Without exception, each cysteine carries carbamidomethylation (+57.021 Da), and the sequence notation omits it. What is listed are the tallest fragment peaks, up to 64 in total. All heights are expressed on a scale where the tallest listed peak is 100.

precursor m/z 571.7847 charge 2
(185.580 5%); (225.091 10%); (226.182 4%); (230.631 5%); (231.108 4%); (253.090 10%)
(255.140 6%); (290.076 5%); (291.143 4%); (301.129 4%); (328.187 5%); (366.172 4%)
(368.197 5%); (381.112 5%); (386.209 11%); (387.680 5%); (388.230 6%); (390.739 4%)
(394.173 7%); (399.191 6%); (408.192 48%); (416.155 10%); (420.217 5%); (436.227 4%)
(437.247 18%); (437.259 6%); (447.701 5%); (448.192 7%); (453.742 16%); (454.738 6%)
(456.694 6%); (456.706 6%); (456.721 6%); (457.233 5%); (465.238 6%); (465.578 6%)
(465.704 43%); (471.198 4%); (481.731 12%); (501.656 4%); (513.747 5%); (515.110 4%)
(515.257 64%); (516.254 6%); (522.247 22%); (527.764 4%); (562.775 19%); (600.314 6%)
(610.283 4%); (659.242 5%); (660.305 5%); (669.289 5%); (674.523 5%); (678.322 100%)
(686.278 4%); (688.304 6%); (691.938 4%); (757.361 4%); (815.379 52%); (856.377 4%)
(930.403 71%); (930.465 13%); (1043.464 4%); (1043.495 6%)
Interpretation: DLVHGNVCTK
Estimated probability: 80%
Peaks accounted for: 328.187 (b3) | 368.197 (b7(2+)) | 399.191 (y7-18(2+)) | 408.192 (y3) | 465.238 (b4) | 562.775 (prec-18(2+)) | 660.305 (y6-18) | 678.322 (y6) | 815.379 (y7)

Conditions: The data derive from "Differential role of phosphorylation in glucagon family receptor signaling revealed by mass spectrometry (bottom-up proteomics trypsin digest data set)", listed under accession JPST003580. Material from Homo sapiens was analysed. Sample conditions: strain: FreeStyle 293-F; material: cells; treatment: GIP (1-42); dose: 1 µM; time: 10 min. Digest: trypsin.